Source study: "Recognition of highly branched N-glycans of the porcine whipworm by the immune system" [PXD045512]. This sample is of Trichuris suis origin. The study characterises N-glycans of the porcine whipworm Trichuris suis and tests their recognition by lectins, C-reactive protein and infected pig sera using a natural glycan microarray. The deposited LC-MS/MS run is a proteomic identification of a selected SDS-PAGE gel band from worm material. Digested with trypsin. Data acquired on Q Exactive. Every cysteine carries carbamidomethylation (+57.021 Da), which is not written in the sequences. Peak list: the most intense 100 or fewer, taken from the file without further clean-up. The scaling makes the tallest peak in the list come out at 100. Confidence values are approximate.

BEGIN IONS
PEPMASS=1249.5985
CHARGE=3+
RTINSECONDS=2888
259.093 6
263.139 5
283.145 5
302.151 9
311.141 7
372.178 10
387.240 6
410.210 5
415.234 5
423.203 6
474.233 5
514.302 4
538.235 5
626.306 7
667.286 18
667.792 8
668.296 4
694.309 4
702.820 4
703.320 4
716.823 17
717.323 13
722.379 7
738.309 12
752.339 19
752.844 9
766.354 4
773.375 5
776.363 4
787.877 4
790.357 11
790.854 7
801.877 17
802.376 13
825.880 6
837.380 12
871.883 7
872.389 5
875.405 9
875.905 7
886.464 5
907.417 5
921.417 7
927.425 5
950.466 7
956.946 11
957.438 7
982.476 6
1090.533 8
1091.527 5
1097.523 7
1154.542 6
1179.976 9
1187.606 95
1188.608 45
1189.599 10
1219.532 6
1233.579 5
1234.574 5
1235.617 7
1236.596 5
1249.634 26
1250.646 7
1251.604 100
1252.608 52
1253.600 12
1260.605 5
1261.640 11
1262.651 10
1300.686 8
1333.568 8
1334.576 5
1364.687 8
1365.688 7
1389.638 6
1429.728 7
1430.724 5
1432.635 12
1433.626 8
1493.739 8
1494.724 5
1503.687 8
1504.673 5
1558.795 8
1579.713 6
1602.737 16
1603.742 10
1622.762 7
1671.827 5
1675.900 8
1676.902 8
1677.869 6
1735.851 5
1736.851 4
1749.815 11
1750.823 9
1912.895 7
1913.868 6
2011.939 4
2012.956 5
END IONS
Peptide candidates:
  AVPTDLTHFDYENVFYVLEEIPGFIVAEDM[Oxidation]TR, probability 0.99
Mods: oxidation on M30; Elemental formula: C172H252N38O54S; Monoisotopic mass: 3745.7862 Da; Error: -3.3 ppm; Backbone bonds with an ion: 18 of 31; Taxon: Trichuris suis; Order not fixed by the main ion series: A1-D10, G23-F24, A27-E28, M30-R32
Peak identities: int EE = 259.093, int YV = 263.139, int FY-CO = 283.145, int PGF = 302.151, int FY = 311.141, int LEE = 372.178, int VFY = 410.210, int IPGF = 415.234, y3 = 423.203, y4-CH4SO = 474.233, int PGFIV = 514.302, y4 = 538.235, y11^2 = 626.306, y6 = 738.309, b13^2 = 752.339, b13^2+i = 752.844, y7-CH4SO = 773.375, b14^2 = 801.877, b14^2+i = 802.376, y7 = 837.380, b15^2 = 875.405, b15^2+i = 875.905, y8-CH4SO = 886.464, y8 = 950.466, b16^2 = 956.946, b10 = 1097.523, y10 = 1154.542, y11-CH4SO = 1187.606, y11-CH4SO+i = 1188.608, y11-H2O = 1233.579, y11-NH3 = 1234.574, y21-NH3^2 = 1235.617, y11 = 1251.604, y11+i = 1252.608, b11 = 1260.605, y12-CH4SO = 1300.686, y12 = 1364.687, y12+i = 1365.688, b12 = 1389.638, y13-CH4SO = 1429.728, y13-CH4SO+i = 1430.724, y13 = 1493.739, b13 = 1503.687, b14 = 1602.737, b14+i = 1603.742, y14 = 1622.762, y15 = 1735.851, y15+i = 1736.851, b15 = 1749.815, b15+i = 1750.823, b16 = 1912.895, b17 = 2011.939, b17+i = 2012.956